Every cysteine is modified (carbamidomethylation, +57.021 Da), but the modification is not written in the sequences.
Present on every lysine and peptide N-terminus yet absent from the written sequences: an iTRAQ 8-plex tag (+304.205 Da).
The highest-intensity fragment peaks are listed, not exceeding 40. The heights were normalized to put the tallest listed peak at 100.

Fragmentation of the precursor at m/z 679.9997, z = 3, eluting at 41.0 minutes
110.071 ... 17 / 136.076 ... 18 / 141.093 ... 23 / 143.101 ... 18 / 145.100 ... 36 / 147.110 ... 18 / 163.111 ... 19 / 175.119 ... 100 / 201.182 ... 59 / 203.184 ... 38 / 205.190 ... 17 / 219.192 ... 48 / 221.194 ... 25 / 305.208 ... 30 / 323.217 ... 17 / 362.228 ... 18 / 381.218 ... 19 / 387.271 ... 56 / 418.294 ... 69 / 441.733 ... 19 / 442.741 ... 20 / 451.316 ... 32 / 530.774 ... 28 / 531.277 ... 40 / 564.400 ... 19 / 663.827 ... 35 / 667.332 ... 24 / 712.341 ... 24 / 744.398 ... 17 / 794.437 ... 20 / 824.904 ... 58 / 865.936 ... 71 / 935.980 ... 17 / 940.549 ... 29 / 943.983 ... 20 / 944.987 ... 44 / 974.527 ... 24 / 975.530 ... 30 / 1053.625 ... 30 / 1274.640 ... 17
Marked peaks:
* 175.119 = y1 +R
* 712.341 = y5
* 441.733 = b4^2+
* 663.827 = b8^2+
* 136.076 = imm(Y)
Possible peptides:
- ERYEVTEDFFNER - 90%
Molecular formula: C83[13C]7H132N23[15N]O30 | Calculated mass: 2036.9746 Da | Protein's organism: Penaeus vannamei

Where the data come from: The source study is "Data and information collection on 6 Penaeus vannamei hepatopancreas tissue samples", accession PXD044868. Derived from Penaeus vannamei. Hepatopancreas protein extraction, iTRAQ labelling of pooled subgroups (3 per group), LC-MS/MS on a Q Exactive HF. Sample conditions: material: hepatopancreas; treatment: white spot syndrome virus infection; time: 12 h post infection. Proteolysis was carried out with trypsin. MS instrument: Q Exactive HF.